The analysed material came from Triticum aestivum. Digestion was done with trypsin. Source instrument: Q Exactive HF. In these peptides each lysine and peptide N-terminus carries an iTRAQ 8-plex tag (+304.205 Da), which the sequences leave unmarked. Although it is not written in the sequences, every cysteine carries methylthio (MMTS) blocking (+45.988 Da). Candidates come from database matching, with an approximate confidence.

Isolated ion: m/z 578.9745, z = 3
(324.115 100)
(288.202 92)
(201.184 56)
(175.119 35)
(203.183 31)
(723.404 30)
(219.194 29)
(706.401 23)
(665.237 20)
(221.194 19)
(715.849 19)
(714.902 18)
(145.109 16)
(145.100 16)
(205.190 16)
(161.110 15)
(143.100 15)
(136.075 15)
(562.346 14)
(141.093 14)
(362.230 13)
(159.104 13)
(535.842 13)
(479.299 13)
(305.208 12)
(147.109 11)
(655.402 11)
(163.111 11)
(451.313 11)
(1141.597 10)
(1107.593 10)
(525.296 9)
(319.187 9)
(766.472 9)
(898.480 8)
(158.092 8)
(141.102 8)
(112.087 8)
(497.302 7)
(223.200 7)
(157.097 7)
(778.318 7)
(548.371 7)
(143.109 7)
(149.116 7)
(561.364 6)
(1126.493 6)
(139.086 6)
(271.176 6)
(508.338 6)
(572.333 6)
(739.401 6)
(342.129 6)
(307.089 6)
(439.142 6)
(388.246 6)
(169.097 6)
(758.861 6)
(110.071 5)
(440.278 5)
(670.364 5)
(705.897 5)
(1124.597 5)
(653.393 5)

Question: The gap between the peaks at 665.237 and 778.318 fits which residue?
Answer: The gap comes to 113.081. The residue that fits is leucine or isoleucine (L/I), residue mass 113.084.

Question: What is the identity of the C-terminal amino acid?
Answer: Arginine [R].

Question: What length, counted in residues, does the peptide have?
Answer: It has 9 residues.

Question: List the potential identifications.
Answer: GYKLPEDCR (99%)

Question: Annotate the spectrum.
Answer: 175.12 is y1, 324.12 is y2, 439.14 is y3, 665.24 is y5, 778.32 is y6, 362.23 is b1, 525.30 is b2, 479.30 is b3 2+, 535.84 is b4 2+, 706.40 is b7 2+, 158.09 is y1-NH3, 307.09 is y2-NH3, 497.30 is a2, 342.13 is int(PED), 112.09 is immonium R-NH3, 136.08 is immonium Y

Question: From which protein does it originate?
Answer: DNA gyrase subunit A, chloroplastic/mitochondrial (A0A3B6KS89), residues 854 to 862 (other genes whose proteins hold it: 3).